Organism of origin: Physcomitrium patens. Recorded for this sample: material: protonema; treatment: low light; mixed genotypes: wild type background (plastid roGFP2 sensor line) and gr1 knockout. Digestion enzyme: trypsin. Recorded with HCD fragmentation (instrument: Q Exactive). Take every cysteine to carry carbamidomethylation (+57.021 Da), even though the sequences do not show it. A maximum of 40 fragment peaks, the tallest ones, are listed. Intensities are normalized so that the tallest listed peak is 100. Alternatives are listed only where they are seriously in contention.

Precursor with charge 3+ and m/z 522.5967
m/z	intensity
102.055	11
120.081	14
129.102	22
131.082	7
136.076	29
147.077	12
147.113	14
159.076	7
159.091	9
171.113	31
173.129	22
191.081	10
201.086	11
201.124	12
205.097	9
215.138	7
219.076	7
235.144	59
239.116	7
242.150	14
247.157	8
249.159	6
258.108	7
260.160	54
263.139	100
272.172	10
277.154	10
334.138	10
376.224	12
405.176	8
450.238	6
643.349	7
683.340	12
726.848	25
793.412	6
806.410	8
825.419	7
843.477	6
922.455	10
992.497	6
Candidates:
1) ISAEDKETIETAMK [90%]
Modifications: none | Elemental formula: C65H112N16O26S | Calculated mass: 1564.7654 Da | Error: +1.8 ppm | Share of listed intensity explained: 21% | Cleavages seen: 6 of 13 | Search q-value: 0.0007 | Order not fixed by the main ion series: A3-K6, T8-E10, T11-M13
Annotation:
102.055	11	E immonium
120.081	14	n/a
129.102	22	y1-18
131.082	7	n/a
136.076	29	n/a
147.077	12	n/a
147.113	14	y1
159.076	7	n/a
159.091	9	n/a
171.113	31	n/a
173.129	22	a2
191.081	10	n/a
201.086	11	n/a
201.124	12	b2
205.097	9	n/a
215.138	7	n/a
219.076	7	n/a
235.144	59	n/a
239.116	7	n/a
242.150	14	n/a
247.157	8	n/a
249.159	6	n/a
258.108	7	n/a
260.160	54	n/a
263.139	100	n/a
272.172	10	n/a
277.154	10	n/a
334.138	10	n/a
376.224	12	n/a
405.176	8	n/a
450.238	6	y4
643.349	7	n/a
683.340	12	n/a
726.848	25	y13^2
793.412	6	y7
806.410	8	n/a
825.419	7	n/a
843.477	6	n/a
922.455	10	y8
992.497	6	n/a